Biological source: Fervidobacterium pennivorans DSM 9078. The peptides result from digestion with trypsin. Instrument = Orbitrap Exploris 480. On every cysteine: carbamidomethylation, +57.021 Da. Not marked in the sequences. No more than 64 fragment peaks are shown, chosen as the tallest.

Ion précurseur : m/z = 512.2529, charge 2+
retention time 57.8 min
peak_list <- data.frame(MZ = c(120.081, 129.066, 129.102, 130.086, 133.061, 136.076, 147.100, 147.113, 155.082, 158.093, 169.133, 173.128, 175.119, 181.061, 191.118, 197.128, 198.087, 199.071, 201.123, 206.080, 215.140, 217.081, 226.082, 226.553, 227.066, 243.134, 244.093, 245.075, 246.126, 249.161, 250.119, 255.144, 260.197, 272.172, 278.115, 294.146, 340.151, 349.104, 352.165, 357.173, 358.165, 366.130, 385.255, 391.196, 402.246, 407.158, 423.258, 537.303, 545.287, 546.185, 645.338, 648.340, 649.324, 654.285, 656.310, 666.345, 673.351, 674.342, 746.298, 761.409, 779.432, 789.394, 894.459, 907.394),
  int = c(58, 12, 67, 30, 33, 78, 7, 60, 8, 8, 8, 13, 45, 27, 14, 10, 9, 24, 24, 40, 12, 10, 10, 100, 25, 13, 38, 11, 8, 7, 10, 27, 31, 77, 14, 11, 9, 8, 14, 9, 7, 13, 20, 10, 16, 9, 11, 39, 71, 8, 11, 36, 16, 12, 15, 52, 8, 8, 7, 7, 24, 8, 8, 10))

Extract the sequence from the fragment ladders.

At charge 2+, a precursor m/z of 512.2529 gives a neutral mass of 1022.491 Da.

Take water plus a proton (19.018) as the start and read the y series from the C-terminus:
y1 147.113: +128.095 = K
y2 260.197: +113.084 = L/I
y3 423.258: +163.061 = Y
y4 537.303: +114.045 = N
y5 666.345: +129.042 = E
y6 779.432: +113.087 = L/I
y7 894.459: +115.027 = D
MH+ minus the last y ion: 129.04 = E

b series, N-terminal residue first, counted from a proton (1.007):
b2 245.075: +244.068 = a gap that could be D + E
b3 358.165: +113.090 = L/I

The peptide comes out as EDLENYLK, calculated mass 1022.492 Da. The masses do not tell L from I, so that choice is not read from the ladders.

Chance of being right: 0.99
Annotation: 129.102 -> y1-H2O+ | 130.086 -> y1-NH3+ | 136.076 -> imm(Y) | 147.113 -> y1+ | 217.081 -> a2+ | 227.066 -> b2-H2O+ | 245.075 -> b2+ | 260.197 -> y2+ | 340.151 -> b3-H2O+ | 358.165 -> b3+ | 391.196 -> internal NYL | 407.158 -> internal ENY | 423.258 -> y3+ | 537.303 -> y4+ | 648.340 -> y5-H2O+ | 649.324 -> y5-NH3+ | 666.345 -> y5+ | 746.298 -> b6-H2O+ | 761.409 -> y6-H2O+ | 779.432 -> y6+ | 894.459 -> y7+